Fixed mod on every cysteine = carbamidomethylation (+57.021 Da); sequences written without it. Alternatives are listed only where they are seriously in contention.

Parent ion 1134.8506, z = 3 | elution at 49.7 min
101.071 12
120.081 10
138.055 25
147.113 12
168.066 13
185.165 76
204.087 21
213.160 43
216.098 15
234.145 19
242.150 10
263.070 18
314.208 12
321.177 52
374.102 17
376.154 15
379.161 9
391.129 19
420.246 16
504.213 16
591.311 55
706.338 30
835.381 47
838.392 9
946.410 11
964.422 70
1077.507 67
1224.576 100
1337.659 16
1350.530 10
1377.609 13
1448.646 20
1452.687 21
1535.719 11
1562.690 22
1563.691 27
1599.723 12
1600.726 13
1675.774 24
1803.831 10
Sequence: VITNYFSAHDNDANLQM[Oxidation]DIFLEEDGNVSSK
Conf.: confident
Other possibilities: none
Modified residues: oxidation on M17
Calculated mass: 3401.5358 Da
Precursor error: -1.7 ppm
Matched intensity: 92%
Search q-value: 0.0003
Protein: Coagulation factor XIII A chain (F13a1, Q8BH61)
Residues: 335-364
Peak assignments: {"101.071": "immonium Q", "120.081": "immonium F", "147.113": "y_1", "185.165": "a_2", "213.160": "b_2", "216.098": "internal-TN", "234.145": "y_2", "242.150": "internal-LQ", "263.070": "internal-M[Oxidation]D", "314.208": "b_3", "321.177": "y_3", "376.154": "internal-M[Oxidation]DI", "379.161": "internal-TNY", "391.129": "internal-QM[Oxidation]D", "420.246": "y_4", "504.213": "internal-LQM[Oxidation]D", "591.311": "b_5", "706.338": "y_7", "835.381": "y_8", "838.392": "b_15^2+", "946.410": "y_9-H2O", "964.422": "y_9", "1077.507": "y_10", "1224.576": "y_11", "1337.659": "y_12", "1377.609": "b_12", "1448.646": "b_13", "1452.687": "y_13", "1535.719": "y_14-CH4SO", "1562.690": "b_14", "1563.691": "b_14 M+1", "1599.723": "y_14", "1600.726": "y_14 M+1", "1675.774": "b_15", "1803.831": "b_16"}

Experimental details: The sample analysed here came from Mus musculus. Experimental condition: material: blood plasma. Proteins were digested with trypsin. Fragmentation type: HCD.